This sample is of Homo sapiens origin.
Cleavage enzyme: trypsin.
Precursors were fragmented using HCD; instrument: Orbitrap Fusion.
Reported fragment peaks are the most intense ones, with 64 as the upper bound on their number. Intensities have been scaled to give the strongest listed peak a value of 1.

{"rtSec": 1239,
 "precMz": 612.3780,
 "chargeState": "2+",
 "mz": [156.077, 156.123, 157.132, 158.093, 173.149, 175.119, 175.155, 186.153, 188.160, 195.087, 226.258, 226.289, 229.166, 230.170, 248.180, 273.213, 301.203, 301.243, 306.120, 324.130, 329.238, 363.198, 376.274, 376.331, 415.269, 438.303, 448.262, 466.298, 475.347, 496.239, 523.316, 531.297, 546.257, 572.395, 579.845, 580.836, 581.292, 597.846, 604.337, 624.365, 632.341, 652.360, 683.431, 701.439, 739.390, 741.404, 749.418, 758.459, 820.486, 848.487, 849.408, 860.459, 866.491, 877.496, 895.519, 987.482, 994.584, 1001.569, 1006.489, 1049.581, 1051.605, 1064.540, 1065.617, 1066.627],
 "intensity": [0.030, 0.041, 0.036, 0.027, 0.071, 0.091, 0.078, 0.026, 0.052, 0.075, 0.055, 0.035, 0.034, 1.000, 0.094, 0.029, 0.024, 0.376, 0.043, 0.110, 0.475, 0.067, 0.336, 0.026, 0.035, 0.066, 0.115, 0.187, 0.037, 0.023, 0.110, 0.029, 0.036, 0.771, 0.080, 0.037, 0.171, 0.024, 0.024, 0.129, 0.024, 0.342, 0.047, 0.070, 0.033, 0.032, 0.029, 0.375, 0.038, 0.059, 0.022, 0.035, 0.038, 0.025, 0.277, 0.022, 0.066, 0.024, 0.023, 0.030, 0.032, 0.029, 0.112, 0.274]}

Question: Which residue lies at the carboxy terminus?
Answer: Lysine, written K.

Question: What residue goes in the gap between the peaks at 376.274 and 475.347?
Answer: The two peaks differ by 99.073; this matches valine (V), residue mass 99.068.

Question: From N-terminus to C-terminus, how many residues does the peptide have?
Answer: Its length is 7 residues.

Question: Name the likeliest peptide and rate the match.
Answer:
* [TMT6plex]-VHGEPVK[TMT6plex] - firm, 99%

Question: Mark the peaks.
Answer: 195.09 [int. HG] | 230.17 [cleaved tag] | 301.24 [a1] | 306.12 [int. HGE-18] | 324.13 [int. HGE] | 329.24 [b1] | 376.27 [y1] | 438.30 [a2] | 448.26 [y6^2+] | 466.30 [b2] | 475.35 [y2] | 523.32 [b3] | 572.40 [y3] | 624.37 [a4] | 652.36 [b4] | 683.43 [y4-18] | 701.44 [y4] | 749.42 [b5] | 758.46 [y5] | 820.49 [a6] | 848.49 [b6] | 895.52 [y6]

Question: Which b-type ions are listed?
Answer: b1, b2, b3, b4, b5 and b6.

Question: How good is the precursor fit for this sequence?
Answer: Calculated m/z: 612.3793; error: -2.0 ppm.

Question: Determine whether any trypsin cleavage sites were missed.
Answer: Count: 0.